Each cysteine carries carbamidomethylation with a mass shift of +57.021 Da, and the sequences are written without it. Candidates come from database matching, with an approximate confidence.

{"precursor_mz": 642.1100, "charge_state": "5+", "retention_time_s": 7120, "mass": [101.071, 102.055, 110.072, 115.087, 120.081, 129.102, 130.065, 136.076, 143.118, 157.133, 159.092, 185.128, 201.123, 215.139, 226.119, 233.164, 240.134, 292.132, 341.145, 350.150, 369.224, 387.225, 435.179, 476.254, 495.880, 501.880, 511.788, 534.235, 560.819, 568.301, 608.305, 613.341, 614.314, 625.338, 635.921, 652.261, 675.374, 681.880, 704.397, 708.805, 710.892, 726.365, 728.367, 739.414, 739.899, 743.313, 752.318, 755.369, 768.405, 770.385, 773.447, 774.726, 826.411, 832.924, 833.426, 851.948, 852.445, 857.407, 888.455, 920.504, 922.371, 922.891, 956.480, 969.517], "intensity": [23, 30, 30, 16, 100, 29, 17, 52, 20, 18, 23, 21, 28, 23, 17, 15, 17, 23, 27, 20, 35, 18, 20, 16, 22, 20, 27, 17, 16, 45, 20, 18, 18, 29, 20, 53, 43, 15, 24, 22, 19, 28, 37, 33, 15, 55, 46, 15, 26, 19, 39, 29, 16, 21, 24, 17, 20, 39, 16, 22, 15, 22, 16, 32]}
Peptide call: HGDQHEGQHYNISPQDLETVFPHGLPPR at M+1
Certainty: likely
Other candidates: HGDQHEGQHYNISPQ[Deamidated]DLETVFPHGLPPR [unlikely]
Species: Homo sapiens
Fragment annotation, assuming the first: 369.22 = y3; 773.45 = y7; 387.23 = y7^2; 920.50 = y8; 560.82 = y10^2; 625.34 = y11^2; 681.88 = y12^2; 851.95 = y15^2; 568.30 = y15^3; 652.26 = b11^2; 435.18 = b11^3; 708.81 = b12^2; 752.32 = b13^2; 501.88 = b13^3; 534.24 = b14^3; 743.31 = b13-H2O^2; 341.15 = PQD internal; 101.07 = Imm-Q; 102.06 = Imm-E; 110.07 = Imm-H; 120.08 = Imm-F; 136.08 = Imm-Y; 852.45 = y15^2 isotope

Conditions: Sample: Homo sapiens. The protease used was trypsin. Fragmentation was carried out by HCD.